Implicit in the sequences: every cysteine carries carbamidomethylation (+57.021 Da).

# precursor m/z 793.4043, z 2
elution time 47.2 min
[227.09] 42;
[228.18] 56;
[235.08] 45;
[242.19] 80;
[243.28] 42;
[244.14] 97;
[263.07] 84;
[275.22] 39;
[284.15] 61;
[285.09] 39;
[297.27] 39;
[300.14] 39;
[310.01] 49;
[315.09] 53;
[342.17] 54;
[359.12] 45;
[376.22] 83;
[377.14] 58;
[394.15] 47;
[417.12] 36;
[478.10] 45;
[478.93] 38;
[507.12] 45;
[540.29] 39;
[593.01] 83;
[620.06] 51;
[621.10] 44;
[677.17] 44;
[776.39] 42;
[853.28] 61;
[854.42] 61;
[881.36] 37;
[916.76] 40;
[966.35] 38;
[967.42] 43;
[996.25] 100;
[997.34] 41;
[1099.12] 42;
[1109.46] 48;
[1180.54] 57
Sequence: LLDMM[Oxidation]INSIYTQK (medium, 80%); or LLDM[Oxidation]MINSIYTQK (very low, 20%)
Protein match: Chaperone protein HtpG (htpG, P46208)
Residues: 13-25
Annotation for the leading candidate: y2 (275.22), y3 (376.22), y7 (853.28), y8 (966.35), b2 (227.09), b3 (342.17), b5 (620.06)

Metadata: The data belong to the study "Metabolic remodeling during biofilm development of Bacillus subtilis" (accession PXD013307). The biological source of the sample is Bacillus subtilis subsp. subtilis NCIB 3610 = ATCC 6051 = DSM 10. Recorded for this sample: strain: NCIB 3610; material: pellicle biofilm cells; time: 28 h. Digested with trypsin. Fragmentation | HCD. Fragments were measured at unit resolution, so match them within 0.5 m/z.